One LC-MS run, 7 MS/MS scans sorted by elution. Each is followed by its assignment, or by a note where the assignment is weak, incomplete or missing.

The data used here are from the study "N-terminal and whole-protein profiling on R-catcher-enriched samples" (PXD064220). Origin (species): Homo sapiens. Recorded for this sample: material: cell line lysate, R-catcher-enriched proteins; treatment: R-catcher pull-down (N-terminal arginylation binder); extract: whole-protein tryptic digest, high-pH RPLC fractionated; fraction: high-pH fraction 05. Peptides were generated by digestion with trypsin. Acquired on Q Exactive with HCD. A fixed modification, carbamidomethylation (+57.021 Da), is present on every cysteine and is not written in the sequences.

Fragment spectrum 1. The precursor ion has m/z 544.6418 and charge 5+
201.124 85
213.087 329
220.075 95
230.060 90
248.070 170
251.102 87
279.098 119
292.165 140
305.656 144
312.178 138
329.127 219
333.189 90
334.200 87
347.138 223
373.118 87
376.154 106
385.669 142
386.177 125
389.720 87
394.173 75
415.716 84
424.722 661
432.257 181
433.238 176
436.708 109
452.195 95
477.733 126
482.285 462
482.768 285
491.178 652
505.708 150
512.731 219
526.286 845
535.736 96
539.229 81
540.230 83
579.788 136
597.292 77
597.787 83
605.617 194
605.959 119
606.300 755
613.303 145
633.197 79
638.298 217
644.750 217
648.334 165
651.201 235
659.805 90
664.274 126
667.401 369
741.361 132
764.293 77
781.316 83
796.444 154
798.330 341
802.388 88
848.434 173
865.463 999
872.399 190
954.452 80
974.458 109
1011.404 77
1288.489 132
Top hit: no confident match

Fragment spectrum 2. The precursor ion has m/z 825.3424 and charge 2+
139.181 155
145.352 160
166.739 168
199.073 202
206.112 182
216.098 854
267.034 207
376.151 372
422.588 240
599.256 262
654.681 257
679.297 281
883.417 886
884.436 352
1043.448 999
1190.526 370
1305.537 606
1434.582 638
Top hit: SQEDFCGPEHSTE[Methyl]L [0.20] or SQEDFCGPE[Methyl]HSTEL [0.20] or another sequence or form [0.60]
Positional isomers that this scan does not fully resolve.
Peak assignments under the best match: 1043.448 [y9], 883.417 [y8], 216.098 [b2], 1434.582 [y12], 1305.537 [y11], 1190.526 [y10], 199.073 [b2-NH3]

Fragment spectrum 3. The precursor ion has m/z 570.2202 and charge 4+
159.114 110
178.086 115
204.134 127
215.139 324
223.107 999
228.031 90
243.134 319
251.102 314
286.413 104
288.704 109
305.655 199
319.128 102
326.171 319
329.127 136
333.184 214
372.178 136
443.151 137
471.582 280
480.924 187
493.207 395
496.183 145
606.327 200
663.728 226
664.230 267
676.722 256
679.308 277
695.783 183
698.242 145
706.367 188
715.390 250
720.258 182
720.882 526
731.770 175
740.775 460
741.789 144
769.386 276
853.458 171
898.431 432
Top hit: YKCSVCPDYDLCSVCEGK plus a calcium ion in place of two protons (+37.947 Da), site not determined [0.40] or another sequence or form [0.60]
Peak assignments: 740.775 [y12^2], 493.207 [y4], 679.308 [y6], 664.230 [b10^2 iso1], 663.728 [b10^2], 731.770 [y12-H2O^2], 204.134 [y2]

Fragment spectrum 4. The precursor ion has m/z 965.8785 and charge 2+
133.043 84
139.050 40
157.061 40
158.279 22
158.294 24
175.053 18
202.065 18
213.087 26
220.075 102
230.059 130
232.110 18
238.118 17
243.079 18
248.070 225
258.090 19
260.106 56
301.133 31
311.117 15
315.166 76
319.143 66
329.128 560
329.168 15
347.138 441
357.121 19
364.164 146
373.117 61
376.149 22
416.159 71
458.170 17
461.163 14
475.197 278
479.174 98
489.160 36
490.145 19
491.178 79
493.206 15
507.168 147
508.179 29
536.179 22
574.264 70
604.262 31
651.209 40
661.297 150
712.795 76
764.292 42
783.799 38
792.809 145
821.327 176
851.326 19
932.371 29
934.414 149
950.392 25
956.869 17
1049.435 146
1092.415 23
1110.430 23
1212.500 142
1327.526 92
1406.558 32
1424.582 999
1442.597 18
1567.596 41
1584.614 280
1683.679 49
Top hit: CSVCPDYDLCSVCE[Dehydrated]GK [0.90]
Modifications: dehydration on E14 | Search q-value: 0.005 | From protein: Sequestosome-1 (SQSTM1, Q13501) | Position in protein: 142-157
Peak assignments: 1424.582 [y12], 329.128 [b3-H2O], 347.138 [b3], 1584.614 [y13], 475.197 [y4], 248.070 [b2], 821.327 [y7], 661.297 [y6], 934.414 [y8], 507.168 [b4], 1049.435 [y9], 792.809 [y13^2], 1212.500 [y10], 230.059 [b2-H2O], 220.075 [a2], 479.174 [a4], 1327.526 [y11], 133.043 [a1], 491.178 [int PDYD], 315.166 [y3], 712.795 [y12^2], 574.264 [y5], 319.143 [a3], 373.117 [int CPD], 260.106 [int VC], 1683.679 [y14], 764.292 [int PDYDLC], 1567.596 [y13-NH3], 783.799 [y13-H2O^2], 489.160 [b4-H2O], 1406.558 [y12-H2O], 604.262 [int PDYDL], 213.087 [int PD], 1110.430 [b9], 1092.415 [b9-H2O], 536.179 [int CPDY], 376.149 [int PDY], 258.090 [int CP], 232.110 [int VC-CO], 956.869 [precursor-H2O^2], 458.170 [y4-NH3]

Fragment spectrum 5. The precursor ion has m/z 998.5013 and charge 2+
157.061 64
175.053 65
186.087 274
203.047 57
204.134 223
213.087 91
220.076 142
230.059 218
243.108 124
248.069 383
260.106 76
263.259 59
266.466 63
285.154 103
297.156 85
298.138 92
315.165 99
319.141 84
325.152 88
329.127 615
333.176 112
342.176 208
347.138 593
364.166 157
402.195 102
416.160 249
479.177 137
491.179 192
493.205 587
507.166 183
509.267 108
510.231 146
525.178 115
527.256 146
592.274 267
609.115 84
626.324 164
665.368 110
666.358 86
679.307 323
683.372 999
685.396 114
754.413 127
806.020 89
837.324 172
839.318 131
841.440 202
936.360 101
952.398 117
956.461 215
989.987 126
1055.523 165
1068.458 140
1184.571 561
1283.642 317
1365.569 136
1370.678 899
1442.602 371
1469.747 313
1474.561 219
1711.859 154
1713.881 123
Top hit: GQVGGQVSVEVDSAPGTD[Dehydrated]LAK [0.70] or GQVGGQVSVEVDSAPGT[Dehydrated]DLAK [0.15]
Positional isomers that this scan does not fully resolve.
From protein: Keratin, type I cytoskeletal 19 (KRT19, P08727) | Position in protein: 227-247
Peak assignments under the best match: 683.372 [y7], 1370.678 [y14], 1184.571 [y12], 1283.642 [y13], 1469.747 [y15], 186.087 [b2], 956.461 [y10], 342.176 [b4], 841.440 [y9], 1055.523 [y11], 626.324 [b7], 1711.859 [y18], 527.256 [b6], 510.231 [b6-NH3], 754.413 [y8], 989.987 [precursor-NH3^2], 243.108 [int GGQ], 665.368 [y7-H2O], 285.154 [b3], 315.165 [int QVS], 325.152 [b4-NH3], 297.156 [int QVS-H2O]

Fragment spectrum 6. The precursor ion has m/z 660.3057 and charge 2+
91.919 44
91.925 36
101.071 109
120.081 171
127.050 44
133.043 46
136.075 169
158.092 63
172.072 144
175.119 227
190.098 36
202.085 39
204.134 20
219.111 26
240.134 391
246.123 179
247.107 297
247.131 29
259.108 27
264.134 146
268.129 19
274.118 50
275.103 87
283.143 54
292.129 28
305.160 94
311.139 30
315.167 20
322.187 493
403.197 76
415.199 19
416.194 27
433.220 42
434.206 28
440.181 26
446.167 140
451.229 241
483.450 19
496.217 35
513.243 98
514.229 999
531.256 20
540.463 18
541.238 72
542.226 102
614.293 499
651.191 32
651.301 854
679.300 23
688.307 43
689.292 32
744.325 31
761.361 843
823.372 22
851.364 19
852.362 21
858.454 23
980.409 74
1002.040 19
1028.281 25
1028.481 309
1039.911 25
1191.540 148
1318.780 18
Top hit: QYD[Dehydrated]GIFYEFR [0.85] or another sequence or form [0.15]
Modifications: dehydration on D3 | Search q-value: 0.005 | From protein: Protein NipSnap homolog 3A (NIPSNAP3A, Q9UFN0) | Position in protein: 31-40
Peak assignments: 651.301 [precursor-H2O^2], 761.361 [y5], 614.293 [y4], 322.187 [y2], 1028.481 [y8], 451.229 [y3], 175.119 [y1], 120.081 [immonium F], 136.075 [immonium Y], 1191.540 [y9], 264.134 [a2], 446.167 [b4], 101.071 [a1], 542.226 [b5-NH3], 305.160 [y2-NH3], 275.103 [b2-NH3], 980.409 [b8-H2O], 541.238 [b5-H2O], 158.092 [y1-NH3], 283.143 [int FY-CO], 274.118 [b2-H2O], 688.307 [b6-H2O], 433.220 [y3-H2O], 689.292 [b6-NH3], 311.139 [int FY], 292.129 [b2], 434.206 [y3-NH3], 440.181 [int FYE], 852.362 [b7-NH3], 268.129 [int D[Dehydrated]GI], 415.199 [int D[Dehydrated]GIF], 851.364 [b7-H2O]

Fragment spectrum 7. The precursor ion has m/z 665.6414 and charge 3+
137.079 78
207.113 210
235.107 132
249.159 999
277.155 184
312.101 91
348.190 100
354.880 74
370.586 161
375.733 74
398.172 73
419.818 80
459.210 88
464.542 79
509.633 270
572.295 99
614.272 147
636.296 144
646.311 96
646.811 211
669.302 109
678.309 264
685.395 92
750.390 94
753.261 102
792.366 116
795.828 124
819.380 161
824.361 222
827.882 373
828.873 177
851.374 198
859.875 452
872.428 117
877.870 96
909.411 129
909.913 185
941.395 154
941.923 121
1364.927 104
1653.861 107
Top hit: LYAYEPADTALLLDNM[Oxidation]K plus a calcium ion in place of two protons (+37.947 Da), site not determined [0.40] or another sequence or form [0.60]
Peak assignments: 249.159 [a2], 859.875 [y15^2], 827.882 [y15-CH4SO^2], 678.309 [y12^2], 824.361 [y14^2], 851.374 [y15-NH3^2], 909.913 [y16-CH4SO^2 iso1], 277.155 [b2], 941.395 [y16^2], 636.296 [y5], 909.411 [y16-CH4SO^2], 792.366 [y14-CH4SO^2], 669.302 [y12-H2O^2], 348.190 [b3], 646.311 [y12-CH4SO^2]